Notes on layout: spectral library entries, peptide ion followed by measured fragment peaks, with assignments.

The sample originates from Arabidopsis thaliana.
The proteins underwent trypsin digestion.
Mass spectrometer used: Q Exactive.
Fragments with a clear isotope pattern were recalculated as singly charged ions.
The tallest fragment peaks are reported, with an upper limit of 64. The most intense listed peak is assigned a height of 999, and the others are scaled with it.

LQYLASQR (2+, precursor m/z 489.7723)
m/z 737.390 intensity 999 ion y6
m/z 574.328 intensity 256 ion y5
m/z 242.149 intensity 229 ion b2
m/z 461.245 intensity 221 ion y4
m/z 131.117 intensity 139
m/z 225.122 intensity 90 ion b2-NH3
m/z 847.437 intensity 87 ion y7-H2O
m/z 848.425 intensity 77 ion y7-NH3
m/z 606.297 intensity 76
m/z 197.128 intensity 70
m/z 390.207 intensity 66 ion y3
m/z 175.118 intensity 60 ion y1
m/z 405.211 intensity 57 ion b3
m/z 736.341 intensity 45
m/z 865.450 intensity 44 ion y7
m/z 208.096 intensity 43
m/z 686.381 intensity 33
m/z 735.339 intensity 28
m/z 215.138 intensity 22
m/z 136.075 intensity 21 ion immonium Y
m/z 347.203 intensity 17
m/z 264.133 intensity 14
m/z 175.086 intensity 14
m/z 717.326 intensity 14
m/z 173.127 intensity 14
m/z 472.252 intensity 13
m/z 388.185 intensity 12 ion b3-NH3
m/z 653.286 intensity 12
m/z 795.391 intensity 11
m/z 444.115 intensity 11
m/z 569.262 intensity 10
Estimated confidence: near certain

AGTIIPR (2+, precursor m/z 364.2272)
m/z 385.255 intensity 999 ion y3
m/z 498.339 intensity 804 ion y4
m/z 638.397 intensity 725 ion y6-H2O
m/z 272.171 intensity 397 ion y2
m/z 599.386 intensity 229 ion y5
m/z 297.191 intensity 171
m/z 252.050 intensity 167
m/z 656.407 intensity 158 ion y6
m/z 187.144 intensity 149 ion internal TI-CO
m/z 175.119 intensity 142 ion y1
m/z 169.133 intensity 92
m/z 251.046 intensity 84
m/z 255.144 intensity 82 ion y2-NH3
m/z 262.680 intensity 70
m/z 355.220 intensity 46 ion p-H2O++
m/z 184.108 intensity 43
m/z 254.149 intensity 42
m/z 120.081 intensity 42
m/z 291.191 intensity 37 ion y5-H2O++
m/z 226.155 intensity 36
m/z 215.138 intensity 28 ion internal TI
m/z 325.186 intensity 27 ion b4-H2O
m/z 450.477 intensity 26
m/z 433.200 intensity 22
m/z 149.023 intensity 21
m/z 197.128 intensity 21 ion internal TI-H2O
m/z 129.066 intensity 19 ion b2
m/z 450.505 intensity 17
m/z 524.318 intensity 17
m/z 670.416 intensity 16
m/z 367.242 intensity 15 ion y3-H2O
m/z 500.540 intensity 15
m/z 706.494 intensity 14
m/z 342.312 intensity 14
m/z 402.790 intensity 14
m/z 734.110 intensity 14
m/z 302.414 intensity 14
m/z 240.214 intensity 14
m/z 450.330 intensity 13
m/z 360.475 intensity 13
m/z 323.117 intensity 13
m/z 240.720 intensity 13
m/z 332.209 intensity 13
m/z 247.486 intensity 12
m/z 212.103 intensity 12 ion b3-H2O
m/z 129.102 intensity 12
m/z 173.708 intensity 11
m/z 136.061 intensity 11
m/z 498.303 intensity 11
m/z 230.113 intensity 11 ion b3
m/z 170.615 intensity 11
Estimated confidence: near certain